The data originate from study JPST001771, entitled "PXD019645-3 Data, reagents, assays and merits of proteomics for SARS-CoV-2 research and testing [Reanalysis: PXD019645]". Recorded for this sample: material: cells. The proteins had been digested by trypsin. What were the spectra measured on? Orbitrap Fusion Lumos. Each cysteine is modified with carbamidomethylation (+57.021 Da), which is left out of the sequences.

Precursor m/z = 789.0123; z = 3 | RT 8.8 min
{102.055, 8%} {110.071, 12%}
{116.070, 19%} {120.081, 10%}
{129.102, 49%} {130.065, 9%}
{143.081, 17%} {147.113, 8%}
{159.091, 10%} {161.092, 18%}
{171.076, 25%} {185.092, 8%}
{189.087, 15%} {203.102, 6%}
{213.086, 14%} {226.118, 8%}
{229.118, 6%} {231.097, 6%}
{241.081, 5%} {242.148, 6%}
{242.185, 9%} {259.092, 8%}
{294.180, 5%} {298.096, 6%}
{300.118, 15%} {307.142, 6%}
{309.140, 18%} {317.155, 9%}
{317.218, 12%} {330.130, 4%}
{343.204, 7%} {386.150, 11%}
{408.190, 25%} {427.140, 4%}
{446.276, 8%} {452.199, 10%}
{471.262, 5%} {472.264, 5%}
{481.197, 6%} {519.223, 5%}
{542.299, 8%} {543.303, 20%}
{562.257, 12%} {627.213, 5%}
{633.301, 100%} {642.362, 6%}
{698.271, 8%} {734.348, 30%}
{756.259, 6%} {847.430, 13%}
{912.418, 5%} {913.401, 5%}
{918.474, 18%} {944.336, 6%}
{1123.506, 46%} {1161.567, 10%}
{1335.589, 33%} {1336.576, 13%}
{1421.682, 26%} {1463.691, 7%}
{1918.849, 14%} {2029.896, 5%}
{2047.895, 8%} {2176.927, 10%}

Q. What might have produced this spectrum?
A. STEEAECHPYGWALTPQCTK [0.99]

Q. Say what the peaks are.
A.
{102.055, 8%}[immonium E] {110.071, 12%}[immonium H]
{116.070, 19%}[y2-NH3++] {120.081, 10%}[?]
{129.102, 49%}[y1-H2O] {130.065, 9%}[?]
{143.081, 17%}[?] {147.113, 8%}[y1]
{159.091, 10%}[immonium W] {161.092, 18%}[a2]
{171.076, 25%}[b2-H2O] {185.092, 8%}[?]
{189.087, 15%}[b2] {203.102, 6%}[int(TE-CO)]
{213.086, 14%}[int(TE-H2O)] {226.118, 8%}[int(PQ)]
{229.118, 6%}[?] {231.097, 6%}[int(TE)]
{241.081, 5%}[int(EE-H2O)] {242.148, 6%}[?]
{242.185, 9%}[?] {259.092, 8%}[int(EE)]
{294.180, 5%}[?] {298.096, 6%}[int(CH)]
{300.118, 15%}[b3-H2O] {307.142, 6%}[?]
{309.140, 18%}[?] {317.155, 9%}[y5++]
{317.218, 12%}[?] {330.130, 4%}[int(EEA)]
{343.204, 7%}[?] {386.150, 11%}[int(PQC)]
{408.190, 25%}[y3] {427.140, 4%}[int(ECH)]
{446.276, 8%}[?] {452.199, 10%}[?]
{471.262, 5%}[?] {472.264, 5%}[?]
{481.197, 6%}[?] {519.223, 5%}[y4-NH3]
{542.299, 8%}[?] {543.303, 20%}[?]
{562.257, 12%}[?] {627.213, 5%}[?]
{633.301, 100%}[y5] {642.362, 6%}[?]
{698.271, 8%}[?] {734.348, 30%}[y6]
{756.259, 6%}[?] {847.430, 13%}[y7]
{912.418, 5%}[?] {913.401, 5%}[?]
{918.474, 18%}[y8] {944.336, 6%}[b8]
{1123.506, 46%}[?] {1161.567, 10%}[y10]
{1335.589, 33%}[?] {1336.576, 13%}[?]
{1421.682, 26%}[y12] {1463.691, 7%}[?]
{1918.849, 14%}[y16] {2029.896, 5%}[y17-H2O]
{2047.895, 8%}[y17] {2176.927, 10%}[y18]